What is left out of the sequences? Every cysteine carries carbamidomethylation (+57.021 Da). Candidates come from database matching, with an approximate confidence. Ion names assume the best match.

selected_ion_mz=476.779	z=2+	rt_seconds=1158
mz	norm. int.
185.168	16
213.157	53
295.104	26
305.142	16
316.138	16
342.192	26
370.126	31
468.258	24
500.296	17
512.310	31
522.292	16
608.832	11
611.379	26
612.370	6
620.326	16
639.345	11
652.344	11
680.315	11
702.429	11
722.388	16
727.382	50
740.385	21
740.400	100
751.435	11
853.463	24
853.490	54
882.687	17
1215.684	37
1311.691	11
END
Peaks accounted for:
185.17 → a_2
213.16 → b_2
342.19 → b_3
468.26 → precursor-NH3++
512.31 → y_4
611.38 → y_5
722.39 → y_6-H2O
740.40 → y_6
853.49 → y_7
Top hit: VLEVSHLR
Confidence: near certain, 99%
Mods: none
Chemical formula: C42H73N13O12
Calculated monoisotopic mass: 951.5502 Da
Matched intensity: 48%
Order not fixed by the main ion series: S5-R8

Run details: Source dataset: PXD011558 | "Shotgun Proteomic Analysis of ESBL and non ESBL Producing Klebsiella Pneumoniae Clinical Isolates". The sample was prepared from Klebsiella pneumoniae subsp. pneumoniae KP5-1. The proteins were cleaved with trypsin. The peptides were measured on TripleTOF 5600.